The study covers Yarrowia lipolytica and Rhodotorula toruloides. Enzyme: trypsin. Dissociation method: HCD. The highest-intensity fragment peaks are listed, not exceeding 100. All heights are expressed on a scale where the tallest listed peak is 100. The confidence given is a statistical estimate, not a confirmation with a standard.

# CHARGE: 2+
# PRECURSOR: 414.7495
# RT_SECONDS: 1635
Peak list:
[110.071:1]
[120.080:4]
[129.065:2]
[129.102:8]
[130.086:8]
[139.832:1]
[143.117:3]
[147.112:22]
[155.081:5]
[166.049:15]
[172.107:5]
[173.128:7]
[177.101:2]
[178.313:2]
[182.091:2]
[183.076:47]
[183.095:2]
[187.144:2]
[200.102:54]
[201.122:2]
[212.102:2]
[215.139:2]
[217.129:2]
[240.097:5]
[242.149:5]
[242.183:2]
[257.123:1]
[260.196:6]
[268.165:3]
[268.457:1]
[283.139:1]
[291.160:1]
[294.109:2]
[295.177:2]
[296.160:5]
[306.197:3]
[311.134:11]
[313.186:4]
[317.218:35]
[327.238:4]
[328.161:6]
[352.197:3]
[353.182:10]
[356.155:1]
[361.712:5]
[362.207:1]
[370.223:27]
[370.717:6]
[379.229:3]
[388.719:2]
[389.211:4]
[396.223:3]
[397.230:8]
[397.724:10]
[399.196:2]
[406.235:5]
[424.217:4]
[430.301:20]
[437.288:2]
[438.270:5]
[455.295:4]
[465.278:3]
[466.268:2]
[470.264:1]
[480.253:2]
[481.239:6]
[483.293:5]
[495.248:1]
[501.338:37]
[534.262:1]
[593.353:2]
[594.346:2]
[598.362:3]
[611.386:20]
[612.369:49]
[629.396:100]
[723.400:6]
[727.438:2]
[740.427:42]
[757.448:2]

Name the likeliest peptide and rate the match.
AQQALGIK (confidence 99%)

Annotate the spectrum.
- y1-H2O, 129.102
- y1-NH3, 130.086
- y1, 147.112
- a2, 172.107
- b2-H2O, 182.091
- b2-NH3, 183.076
- b2, 200.102
- int. ALG, 242.149
- int. QQ, 257.123
- y2, 260.196
- b3-NH3, 311.134
- int. QAL, 313.186
- y3, 317.218
- b3, 328.161
- y7-NH3^2, 370.717
- y7^2, 379.229
- b4, 399.196
- precursor-NH3^2, 406.235
- y4, 430.301
- y5, 501.338
- y6-NH3, 612.369
- y6, 629.396
- y7-NH3, 740.427
- y7, 757.448

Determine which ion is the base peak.
The identity of the m/z 629.396 peak is y6: the last 6 residues (QALGIK), charge 1+.